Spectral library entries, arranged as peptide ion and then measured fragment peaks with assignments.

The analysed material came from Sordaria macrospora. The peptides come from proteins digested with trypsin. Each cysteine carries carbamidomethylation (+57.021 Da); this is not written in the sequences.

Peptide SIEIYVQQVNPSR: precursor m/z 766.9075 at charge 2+
126.419=0.01
126.441=0.01
126.455=0.01
136.076=0.08 "imm Y"
173.128=0.56 "a2+"
175.119=0.05 "y1+"
197.128=0.04
201.123=0.48 "b2+"
215.138=0.10 "int IE-CO"
225.125=0.01 "int IE-H2O"
228.134=0.01 "int VQ"
235.145=0.05 "int YV-CO"
243.134=0.09 "int IE"
249.159=0.02 "int IY-CO"
257.124=0.01 "int QQ"
262.151=0.01 "y2+"
263.138=0.02 "int YV"
277.155=0.06 "int IY"
302.169=0.01 "a3+"
312.155=0.04 "b3-H2O+"
330.165=0.65 "b3+"
336.672=0.01
341.192=0.02 "y3-H2O+"
342.178=0.06 "y3-NH3+"
356.192=0.02 "int VQQ"
359.204=0.36 "y3+"
383.462=0.01
388.185=0.02 "int EIY-H2O"
391.197=0.02 "int YVQ"
397.247=0.02
406.198=0.06 "int EIY"
415.254=0.05 "a4+"
425.240=0.05 "b4-H2O+"
443.251=0.17 "b4+"
448.205=0.02
456.221=0.04 "y4-NH3+"
459.260=0.02
473.247=0.37 "y4+"
475.220=0.02
477.274=0.01
487.253=0.02
493.232=0.04
505.256=0.01
572.315=0.23 "y5+"
578.317=0.01 "a5+"
588.301=0.07 "b5-H2O+"
592.297=0.01
606.309=0.06 "b5+"
687.373=0.02 "b6-H2O+"
700.372=0.28 "y6+"
705.377=0.02 "b6+"
810.422=0.03 "y7-H2O+"
811.413=0.09
828.431=0.72 "y7+"
892.462=0.01
910.472=0.02 "y8-NH3+"
927.501=0.68 "y8+"
961.486=0.02
1073.537=0.05 "y9-NH3+"
1090.560=1.00 "y9+"
1203.646=0.27 "y10+"
1204.670=0.01
1332.688=0.25 "y11+"
1516.845=0.02
Match confidence: secure, 99%

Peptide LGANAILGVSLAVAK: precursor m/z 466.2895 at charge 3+
129.102=0.22 "y1-H2O+"
143.118=0.03 "a2+"
147.113=0.08 "y1+"
157.097=0.07 "int GV"
171.112=0.10 "b2+"
173.128=0.09
185.128=0.03 "int AI"
186.087=0.08 "int AN"
197.129=0.03
201.123=0.08 "y2-NH3+"
218.150=0.18 "y2+"
226.118=0.03 "int GVS-H2O"
242.150=0.06 "b3+"
243.109=0.08 "int GAN"
244.131=0.03 "int GVS"
256.662=0.08
257.124=0.02 "int ANA"
272.161=0.18 "int SLA"
286.151=0.05
299.172=0.07 "int NAI"
311.171=0.06
314.146=0.25 "int GANA"
317.218=0.15 "y3+"
325.186=0.08
327.201=0.04
339.166=0.07 "b4-NH3+"
339.206=0.03
343.236=0.04
353.219=0.06
355.236=0.02 "int AILG"
356.193=0.11 "b4+"
371.230=0.10 "y4-NH3+"
382.208=0.35
388.256=0.30 "y4+"
399.235=0.14 "a5+"
400.253=0.03
409.222=0.03 "b5-H2O+"
410.198=0.27
424.253=0.09
427.230=0.52 "b5+"
428.251=0.11
442.266=0.03
452.253=0.02
481.277=0.02
495.292=0.29
499.301=0.02
501.339=0.16 "y5+"
512.319=0.11 "a6+"
523.286=0.20 "b6-NH3+"
527.316=0.03
540.312=0.32 "b6+"
541.329=0.03
552.316=0.03
580.309=0.07
588.371=0.81 "y6+"
598.343=0.04
622.393=0.02
665.404=0.03
687.440=0.18 "y7+"
693.390=0.06 "b8-NH3+"
710.419=0.04 "b8+"
744.461=1.00 "y8+"
852.009=0.02
857.549=0.42 "y9+"
Match confidence: secure, 99%